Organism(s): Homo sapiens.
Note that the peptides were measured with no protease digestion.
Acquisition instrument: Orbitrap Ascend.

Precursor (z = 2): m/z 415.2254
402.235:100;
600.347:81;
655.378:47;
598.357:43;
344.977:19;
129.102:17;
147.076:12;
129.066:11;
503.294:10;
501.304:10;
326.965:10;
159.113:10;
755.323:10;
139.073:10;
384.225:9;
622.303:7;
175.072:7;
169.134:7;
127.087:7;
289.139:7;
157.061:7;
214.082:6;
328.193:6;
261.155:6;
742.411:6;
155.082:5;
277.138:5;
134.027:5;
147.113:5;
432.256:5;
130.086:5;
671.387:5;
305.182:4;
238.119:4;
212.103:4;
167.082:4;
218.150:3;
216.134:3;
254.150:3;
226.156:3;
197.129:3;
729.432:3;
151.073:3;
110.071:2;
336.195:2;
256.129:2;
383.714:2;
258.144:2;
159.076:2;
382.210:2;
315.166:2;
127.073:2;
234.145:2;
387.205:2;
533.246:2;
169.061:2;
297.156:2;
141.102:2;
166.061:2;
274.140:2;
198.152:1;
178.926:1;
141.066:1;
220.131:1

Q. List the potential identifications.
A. SSGPVPSAK [0.99]

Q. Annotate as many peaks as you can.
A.
y(4): 402.235
y(7): 655.378
y(6): 598.357
y(1)-H2O: 129.102
a(2): 147.076
y(5): 501.304
y(4)-H2O: 384.225
b(2): 175.072
int(PV-CO): 169.134
int(GP-CO): 127.087
b(2)-H2O: 157.061
b(3)-H2O: 214.082
y(7)^2: 328.193
y(8): 742.411
int(GP): 155.082
y(1): 147.113
y(1)-NH3: 130.086
y(3): 305.182
int(PSA-H2O): 238.119
y(2): 218.150
int(GPV): 254.150
int(PV): 197.129
int(PSA): 256.129
int(SA): 159.076
int(SA-H2O): 141.066